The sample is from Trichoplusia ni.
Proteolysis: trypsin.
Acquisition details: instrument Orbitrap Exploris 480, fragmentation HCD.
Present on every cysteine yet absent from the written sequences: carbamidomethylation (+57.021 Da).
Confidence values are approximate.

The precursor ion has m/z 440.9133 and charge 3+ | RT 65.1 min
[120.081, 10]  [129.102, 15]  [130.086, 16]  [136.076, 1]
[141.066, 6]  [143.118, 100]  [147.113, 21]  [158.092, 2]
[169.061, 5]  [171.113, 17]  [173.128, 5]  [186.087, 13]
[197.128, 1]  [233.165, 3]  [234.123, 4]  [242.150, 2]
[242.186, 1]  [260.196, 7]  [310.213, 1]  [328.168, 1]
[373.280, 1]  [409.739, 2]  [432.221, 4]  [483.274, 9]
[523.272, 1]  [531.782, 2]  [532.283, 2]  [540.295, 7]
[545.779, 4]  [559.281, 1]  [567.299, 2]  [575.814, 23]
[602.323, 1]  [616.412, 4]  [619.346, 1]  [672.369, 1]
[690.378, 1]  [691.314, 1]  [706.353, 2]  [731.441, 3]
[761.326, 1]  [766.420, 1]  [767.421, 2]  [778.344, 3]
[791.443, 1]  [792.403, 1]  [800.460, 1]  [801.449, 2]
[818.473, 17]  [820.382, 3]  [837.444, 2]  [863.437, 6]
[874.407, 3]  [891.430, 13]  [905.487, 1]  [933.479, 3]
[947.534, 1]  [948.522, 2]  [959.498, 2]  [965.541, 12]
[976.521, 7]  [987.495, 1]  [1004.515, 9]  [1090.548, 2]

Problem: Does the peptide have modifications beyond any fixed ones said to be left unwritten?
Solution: No, none.

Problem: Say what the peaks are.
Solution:
y1 +K	147.113
y2 +L	260.196
y3 +L	373.280
y5 +RS	616.412
y6 +D	731.441
y7 +S	818.473
y7^2+	409.739
y8 +F	965.541
y8^2+	483.274
y9^2+ +N	540.295
y10^2+ +A	575.814
b2 +GI	171.113
b3 +A	242.150
y1-H2O	129.102
y1-NH3	130.086
y2-H2O	242.186
y7-H2O	800.460
y7-NH3	801.449
y8-H2O	947.534
y8-NH3	948.522
y9-NH3^2+	531.782
y10-NH3^2+	567.299
a2	143.118
internal AN-CO	158.092
internal AN	186.087
immonium F	120.081

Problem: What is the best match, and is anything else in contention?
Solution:
1. GIANFSDRSLLK - 99%

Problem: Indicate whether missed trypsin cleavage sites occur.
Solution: 1 found, after R8.

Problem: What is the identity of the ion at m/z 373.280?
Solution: m/z 373.280 is identified as y3, representing the last 3 residues (LLK), charge 1+.

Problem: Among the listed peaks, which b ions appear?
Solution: b2 and b3.